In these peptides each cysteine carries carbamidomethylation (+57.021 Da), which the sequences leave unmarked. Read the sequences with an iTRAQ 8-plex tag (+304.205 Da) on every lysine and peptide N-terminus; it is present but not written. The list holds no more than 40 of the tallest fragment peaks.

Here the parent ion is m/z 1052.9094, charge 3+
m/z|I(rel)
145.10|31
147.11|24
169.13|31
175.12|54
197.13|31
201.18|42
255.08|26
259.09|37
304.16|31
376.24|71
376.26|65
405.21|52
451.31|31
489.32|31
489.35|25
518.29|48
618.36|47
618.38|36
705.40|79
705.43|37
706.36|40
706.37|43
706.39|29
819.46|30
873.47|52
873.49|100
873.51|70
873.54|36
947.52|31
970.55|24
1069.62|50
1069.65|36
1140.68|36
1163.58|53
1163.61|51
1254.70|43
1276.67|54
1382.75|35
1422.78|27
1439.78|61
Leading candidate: ALESPAPVANQGVITQLSEQISTLTER
Confidence: 99%
Could also be: n/a
Elemental formula: C129[13C]7H230N37[15N]O47 | Theoretical neutral mass: 3155.6981 Da | Matched intensity: 57% | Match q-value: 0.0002
Explained peaks: y(1)+ +R (175.12); y(2)+ +E (304.16); y(3)+ +T (405.21); y(4)+ +L (518.29); y(6)+ +ST (706.37); y(7)+ +I (819.46); y(8)+ +Q (947.52); y(10)+ +SE (1163.58); y(11)+ +L (1276.67); b(1)+ +A (376.26); b(2)+ +L (489.32); b(3)+ +E (618.38); b(4)+ +S (705.40); b(6)+ +PA (873.49); b(7)+ +P (970.55); b(8)+ +V (1069.62); b(9)+ +A (1140.68); b(10)+ +N (1254.70); b(11)+ +Q (1382.75); b(12)+ +G (1439.78); b(12)-NH3+ (1422.78)

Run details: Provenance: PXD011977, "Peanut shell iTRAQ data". The sample under study is from Arachis hypogaea. The sample: run type: fraction series; material: shell; extract: high-pH reversed-phase peptide fraction; itraq channels: mixed treatment conditions. Protease used: trypsin. Instrument of acquisition: TripleTOF 5600.